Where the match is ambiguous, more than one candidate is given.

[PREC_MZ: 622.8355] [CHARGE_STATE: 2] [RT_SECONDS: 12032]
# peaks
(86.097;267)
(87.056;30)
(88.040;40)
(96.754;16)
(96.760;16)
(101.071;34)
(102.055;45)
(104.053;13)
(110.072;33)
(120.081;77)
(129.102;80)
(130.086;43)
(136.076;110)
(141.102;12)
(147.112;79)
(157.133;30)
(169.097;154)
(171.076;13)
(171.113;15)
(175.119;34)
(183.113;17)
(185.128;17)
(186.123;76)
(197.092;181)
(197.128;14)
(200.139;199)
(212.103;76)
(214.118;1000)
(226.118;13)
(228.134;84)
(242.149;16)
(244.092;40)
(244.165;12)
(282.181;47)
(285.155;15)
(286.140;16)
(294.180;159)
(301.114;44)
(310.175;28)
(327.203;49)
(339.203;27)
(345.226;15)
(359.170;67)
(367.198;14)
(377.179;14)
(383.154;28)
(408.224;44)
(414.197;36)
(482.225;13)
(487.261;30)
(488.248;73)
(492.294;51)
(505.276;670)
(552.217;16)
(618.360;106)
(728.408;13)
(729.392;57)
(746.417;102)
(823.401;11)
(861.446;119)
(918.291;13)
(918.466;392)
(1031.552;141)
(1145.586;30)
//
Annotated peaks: y1 = 147.112, y2 = 294.180, y3 = 408.224, y4 = 505.276, y5 = 618.360, y6 = 746.417, y7 = 861.446, y8 = 918.466, y9 = 1031.552, y10 = 1145.586, b2 = 214.118, b3 = 327.203, y1-18 = 129.102, y1-17 = 130.086, y4-17 = 488.248, y6-17 = 729.392, b2-17 = 197.092, b3-17 = 310.175, b4-17 = 367.198, b5-17 = 482.225, a2 = 186.123, LG internal = 171.113, NL-28 internal = 200.139, PN internal = 212.103, NL internal = 228.134, QL internal = 242.149, DQ internal = 244.092, NLG internal = 285.155, LGD internal = 286.140, GDQ internal = 301.114, QLP internal = 339.203, PNF internal = 359.170, LGDQ internal = 414.197, immonium L/I = 86.097, immonium N = 87.056, immonium D = 88.040, immonium Q = 101.071, immonium F = 120.081
Best hit: VNLGDQLPNFK
Confidence: 99%
Modified residues: none
Mass error: +0.3 ppm
From protein: Thioredoxin domain-containing protein (TRIADDRAFT_49888, B3RP43)
Protein positions: 2-12
Residues whose order the peaks leave open: none

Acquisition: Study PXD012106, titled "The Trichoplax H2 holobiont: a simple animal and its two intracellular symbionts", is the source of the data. The sample derives from Trichoplax sp. H2. Recorded for this sample: material: whole animals. enzyme=trypsin. Instrument and fragmentation method: Q Exactive, HCD.